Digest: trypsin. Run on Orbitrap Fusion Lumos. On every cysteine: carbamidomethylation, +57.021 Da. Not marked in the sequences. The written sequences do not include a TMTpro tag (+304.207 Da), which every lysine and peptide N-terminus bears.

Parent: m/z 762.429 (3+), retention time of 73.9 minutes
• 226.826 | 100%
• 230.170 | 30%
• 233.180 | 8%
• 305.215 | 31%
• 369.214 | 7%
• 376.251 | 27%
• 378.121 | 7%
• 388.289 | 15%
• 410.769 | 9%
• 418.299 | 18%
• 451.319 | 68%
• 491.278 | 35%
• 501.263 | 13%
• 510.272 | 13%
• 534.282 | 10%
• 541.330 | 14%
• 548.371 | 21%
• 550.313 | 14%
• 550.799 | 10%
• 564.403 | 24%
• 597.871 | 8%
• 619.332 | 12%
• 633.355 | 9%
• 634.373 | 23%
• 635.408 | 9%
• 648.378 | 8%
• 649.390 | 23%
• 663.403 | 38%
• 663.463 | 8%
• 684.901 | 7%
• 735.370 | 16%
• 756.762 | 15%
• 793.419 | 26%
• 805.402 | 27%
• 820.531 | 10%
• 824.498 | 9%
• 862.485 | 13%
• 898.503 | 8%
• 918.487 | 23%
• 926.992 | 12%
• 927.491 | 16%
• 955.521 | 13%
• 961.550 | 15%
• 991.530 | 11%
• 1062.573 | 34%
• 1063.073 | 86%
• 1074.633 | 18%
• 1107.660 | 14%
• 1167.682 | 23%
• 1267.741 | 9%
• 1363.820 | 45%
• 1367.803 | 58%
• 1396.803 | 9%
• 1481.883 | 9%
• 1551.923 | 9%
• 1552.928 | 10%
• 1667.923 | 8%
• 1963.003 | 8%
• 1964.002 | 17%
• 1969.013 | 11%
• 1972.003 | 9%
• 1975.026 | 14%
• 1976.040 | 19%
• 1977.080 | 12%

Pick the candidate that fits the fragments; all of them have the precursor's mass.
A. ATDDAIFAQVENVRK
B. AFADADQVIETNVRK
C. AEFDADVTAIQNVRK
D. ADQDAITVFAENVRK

The answer is ADQDAITVFAENVRK, option D. Series b and y, matched ions: 5 for A, 5 for B, 5 for C and 12 for D.

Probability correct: 99%
Identified fragments:
y_1 451.319
y_4 820.531
y_4 2+ 410.769
y_7 1167.682
y_9 1367.803
y_11 1551.923
y_14 2+ 955.521
b_1 376.251
b_2 491.278
b_3 619.332
b_5 805.402
b_6 918.487
precursor-NH3 3+ 756.762
tag ion 305.215
y_11 13C 1552.928